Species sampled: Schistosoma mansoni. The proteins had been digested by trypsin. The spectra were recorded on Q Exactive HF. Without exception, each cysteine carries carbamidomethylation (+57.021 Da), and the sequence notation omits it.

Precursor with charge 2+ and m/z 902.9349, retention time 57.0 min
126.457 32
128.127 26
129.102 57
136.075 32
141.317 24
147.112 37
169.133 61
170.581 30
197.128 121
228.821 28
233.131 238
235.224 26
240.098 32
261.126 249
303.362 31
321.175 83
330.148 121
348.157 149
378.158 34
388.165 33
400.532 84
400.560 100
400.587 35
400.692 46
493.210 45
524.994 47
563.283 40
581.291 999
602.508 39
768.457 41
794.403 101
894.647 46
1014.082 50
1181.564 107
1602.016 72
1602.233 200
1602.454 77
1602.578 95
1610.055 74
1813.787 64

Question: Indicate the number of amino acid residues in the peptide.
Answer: Residues: 15.

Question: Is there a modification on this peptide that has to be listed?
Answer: Yes, the following: oxidation on M1.

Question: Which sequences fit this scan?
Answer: M(+15.99)LSYINCINVPYSSK (99%)

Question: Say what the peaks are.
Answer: y1-H2O (129.102), imm(Y) (136.075), y1 (147.112), b2-CH4SO (197.128), a2 (233.131), b2 (261.126), y3 (321.175), b3-H2O (330.148), b3 (348.157), internal INC (388.165), b4-H2O (493.210), y5-H2O (563.283), y5 (581.291), y7 (794.403), y10 (1181.564)

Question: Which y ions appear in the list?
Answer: y1, y3, y5, y7 and y10.

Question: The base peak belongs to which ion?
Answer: It is y5 at m/z 581.291: the last 5 residues (PYSSK), charge 1+.

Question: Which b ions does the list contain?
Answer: b2 and b3.